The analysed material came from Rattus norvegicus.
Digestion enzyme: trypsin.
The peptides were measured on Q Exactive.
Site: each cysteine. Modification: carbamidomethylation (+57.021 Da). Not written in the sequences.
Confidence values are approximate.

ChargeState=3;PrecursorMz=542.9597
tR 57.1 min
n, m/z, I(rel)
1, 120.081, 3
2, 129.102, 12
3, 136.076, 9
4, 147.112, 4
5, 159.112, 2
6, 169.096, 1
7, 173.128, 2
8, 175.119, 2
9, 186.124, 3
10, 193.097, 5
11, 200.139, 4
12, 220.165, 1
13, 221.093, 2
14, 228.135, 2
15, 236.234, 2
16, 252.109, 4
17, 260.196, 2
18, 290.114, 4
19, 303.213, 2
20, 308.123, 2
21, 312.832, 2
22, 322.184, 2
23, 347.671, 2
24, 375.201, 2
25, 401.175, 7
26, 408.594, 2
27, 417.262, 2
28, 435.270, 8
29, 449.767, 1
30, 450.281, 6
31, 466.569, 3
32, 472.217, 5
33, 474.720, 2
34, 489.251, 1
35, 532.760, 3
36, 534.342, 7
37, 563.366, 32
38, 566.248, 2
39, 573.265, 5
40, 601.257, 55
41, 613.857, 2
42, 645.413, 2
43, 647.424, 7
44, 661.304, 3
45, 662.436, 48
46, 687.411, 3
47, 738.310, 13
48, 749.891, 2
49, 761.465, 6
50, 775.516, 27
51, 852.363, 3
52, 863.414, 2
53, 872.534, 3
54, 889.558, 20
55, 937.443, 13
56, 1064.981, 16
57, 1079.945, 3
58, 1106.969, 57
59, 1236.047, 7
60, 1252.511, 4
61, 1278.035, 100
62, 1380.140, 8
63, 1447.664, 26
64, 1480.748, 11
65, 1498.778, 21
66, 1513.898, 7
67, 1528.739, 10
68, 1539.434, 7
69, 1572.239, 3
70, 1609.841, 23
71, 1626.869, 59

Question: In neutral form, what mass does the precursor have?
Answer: Multiplying (m/z − 1.00728) by 3 gives a neutral mass of 1625.857 Da.

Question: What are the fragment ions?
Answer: {"147.112": "y1 +K", "303.213": "y2 +R", "450.281": "y3 +F", "563.366": "y4 +L", "662.436": "y5 +V", "775.516": "y6 +L", "889.558": "y7 +N", "613.857": "y10^2 +AEH", "401.175": "b3 +RED", "472.217": "b4 +A", "601.257": "b5 +E", "738.310": "b6 +H", "852.363": "b7 +N", "532.760": "b9^2 +LV", "1480.748": "b12 +LFR", "129.102": "y1-18", "645.413": "y5-17", "872.534": "y7-17", "474.720": "b8-17^2", "573.265": "a5", "1626.869": "p", "417.262": "LFR internal", "120.081": "F immonium"}

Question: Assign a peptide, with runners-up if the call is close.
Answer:
1. REDAEHNLVLFRK (very high)